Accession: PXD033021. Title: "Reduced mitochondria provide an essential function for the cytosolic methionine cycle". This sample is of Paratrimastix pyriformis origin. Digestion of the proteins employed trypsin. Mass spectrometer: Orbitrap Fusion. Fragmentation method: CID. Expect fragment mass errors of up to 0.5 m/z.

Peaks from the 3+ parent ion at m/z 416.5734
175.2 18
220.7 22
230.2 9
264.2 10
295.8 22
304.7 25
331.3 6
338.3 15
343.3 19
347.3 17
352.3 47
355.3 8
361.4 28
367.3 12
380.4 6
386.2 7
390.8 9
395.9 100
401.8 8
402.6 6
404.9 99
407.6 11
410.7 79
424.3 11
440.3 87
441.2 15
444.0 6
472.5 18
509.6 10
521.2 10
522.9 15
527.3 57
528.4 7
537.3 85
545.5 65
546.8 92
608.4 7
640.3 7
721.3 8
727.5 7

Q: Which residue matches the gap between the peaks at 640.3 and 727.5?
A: Observed difference: 87.2. Matching residue: serine (S). Residue mass: 87.0.

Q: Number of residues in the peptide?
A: 10 residues.

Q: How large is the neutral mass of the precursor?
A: Neutral mass: 1246.698 Da; formula: (m/z − 1.00728) × 3.

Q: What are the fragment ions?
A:
175.2 y1
343.3 y3
440.3 y4
220.7 y4++
527.3 y5
264.2 y5++
640.3 y6
727.5 y7
367.3 b1
424.3 b2
608.4 b4
304.7 b4++
721.3 b5
361.4 b5++
404.9 b6++
537.3 b9++
355.3 y7-H2O++
352.3 b5-H2O++
395.9 b6-H2O++
410.7 prec-H2O+++

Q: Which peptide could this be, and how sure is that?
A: [+229.1629]-HGPSLSPPAR
Conf.: firm

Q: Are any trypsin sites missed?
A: Zero.